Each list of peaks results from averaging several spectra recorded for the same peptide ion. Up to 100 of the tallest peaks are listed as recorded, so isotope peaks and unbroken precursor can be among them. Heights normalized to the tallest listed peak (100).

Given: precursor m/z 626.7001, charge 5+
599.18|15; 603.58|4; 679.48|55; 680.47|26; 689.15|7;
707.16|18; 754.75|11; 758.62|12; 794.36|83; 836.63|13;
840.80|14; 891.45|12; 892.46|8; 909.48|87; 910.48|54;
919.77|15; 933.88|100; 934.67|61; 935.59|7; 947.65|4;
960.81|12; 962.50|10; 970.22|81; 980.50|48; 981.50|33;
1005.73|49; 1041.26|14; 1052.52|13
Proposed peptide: TWGFFHLVNHHHALPAAAAAADDDYPER
Confidence: 90%
Could also be: none
PTMs: none; Chemical formula: C143H197N41O40; Theoretical neutral mass: 3128.4642 Da; Intensity explained: 61%; Bond coverage: 7 of 27
Peak assignments:
- b15³⁺, 599.18
- y5, 679.48
- y5 iso1, 680.47
- b11²⁺, 689.15
- y6, 794.36
- y7-H2O, 891.45
- y7, 909.48
- y7 iso1, 910.48
- b16²⁺, 933.88
- y8-H2O, 962.50
- y8, 980.50
- y8 iso1, 981.50

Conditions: The sample material stems from Zea mays. The technique used to fragment the peptides was HCD. Fragment tolerance: 0.5 m/z.